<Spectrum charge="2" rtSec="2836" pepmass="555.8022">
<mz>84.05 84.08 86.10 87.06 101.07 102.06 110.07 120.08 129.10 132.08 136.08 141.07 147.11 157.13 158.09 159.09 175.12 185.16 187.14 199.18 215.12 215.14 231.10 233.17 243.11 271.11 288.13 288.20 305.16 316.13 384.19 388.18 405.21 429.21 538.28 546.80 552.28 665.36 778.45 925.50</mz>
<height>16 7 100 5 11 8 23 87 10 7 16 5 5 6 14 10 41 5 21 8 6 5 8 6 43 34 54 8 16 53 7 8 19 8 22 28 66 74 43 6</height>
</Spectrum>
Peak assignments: 84.05 (E-H2O immonium), 86.10 (L/I immonium), 101.07 (Q immonium), 102.06 (E immonium), 120.08 (F immonium), 158.09 (a1), 175.12 (y1), 231.10 (internal TE), 305.16 (a2), 316.13 (b2-NH3), 388.18 (y3-NH3), 405.21 (y3), 429.21 (b3-NH3), 546.80 (p-H2O 2+), 552.28 (y4), 665.36 (y5), 778.45 (y6)
Potential peptides: {"(cam)-QFLLFTER": "about even"}
Measured neutral mass: 1109.590 Da

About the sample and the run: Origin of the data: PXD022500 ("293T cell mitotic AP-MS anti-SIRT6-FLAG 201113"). The sample derives from Homo sapiens. Protease for the digest: trypsin. Fragmentation was carried out by HCD, with Q Exactive HF as the instrument.